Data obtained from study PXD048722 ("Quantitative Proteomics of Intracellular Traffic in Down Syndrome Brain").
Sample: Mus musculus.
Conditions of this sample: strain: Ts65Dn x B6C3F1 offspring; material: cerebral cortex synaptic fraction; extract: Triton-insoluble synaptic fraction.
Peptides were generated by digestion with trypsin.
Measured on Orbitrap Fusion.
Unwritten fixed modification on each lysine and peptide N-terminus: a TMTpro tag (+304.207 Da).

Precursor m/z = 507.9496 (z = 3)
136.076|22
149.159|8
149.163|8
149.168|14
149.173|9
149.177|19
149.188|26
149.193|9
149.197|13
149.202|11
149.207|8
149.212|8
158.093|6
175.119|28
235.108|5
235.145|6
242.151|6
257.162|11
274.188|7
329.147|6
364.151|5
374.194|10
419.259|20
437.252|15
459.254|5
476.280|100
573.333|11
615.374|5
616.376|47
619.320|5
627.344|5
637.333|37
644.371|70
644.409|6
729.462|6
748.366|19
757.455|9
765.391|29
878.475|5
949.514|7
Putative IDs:
1. NGPALQEAYVR (99%)
Molecular formula: C61[13C]7H109N17[15N]2O20
Monoisotopic mass: 1520.8272 Da
Explained intensity: 77%
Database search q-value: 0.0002
Organism: Mus musculus
Stretches of unproven order: E7-A8
Interpreted peaks: 136.076 [imm. Y]; 158.093 [y1-NH3]; 175.119 [y1]; 235.108 [int AY]; 242.151 [int LQ]; 257.162 [y2-NH3]; 274.188 [y2]; 329.147 [int QEA]; 364.151 [int EAY]; 374.194 [y6-H2O²⁺]; 419.259 [b1]; 437.252 [y3]; 459.254 [b2-NH3]; 476.280 [b2]; 573.333 [b3]; 616.376 [a4]; 619.320 [y5-H2O]; 627.344 [b4-NH3]; 637.333 [y5]; 644.371 [b4]; 729.462 [a5]; 748.366 [y6-NH3]; 757.455 [b5]; 765.391 [y6]; 878.475 [y7]; 949.514 [y8]